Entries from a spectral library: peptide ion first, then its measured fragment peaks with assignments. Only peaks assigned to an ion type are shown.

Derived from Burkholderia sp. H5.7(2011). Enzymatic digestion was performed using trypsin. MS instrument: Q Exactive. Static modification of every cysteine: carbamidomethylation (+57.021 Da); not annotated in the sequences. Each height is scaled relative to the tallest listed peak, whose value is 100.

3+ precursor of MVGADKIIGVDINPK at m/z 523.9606
129.102:60 y1-18
203.121:100 a2
226.155:5 y2-18
228.135:4 internal VGA
231.116:14 b2
244.165:39 y2
358.207:13 y3
372.185:7 internal GADK
471.291:19 y4
586.320:7 y5
670.377:13 y13^2+
742.402:36 y7
855.491:42 y8
968.568:18 y9
Probability: 0.99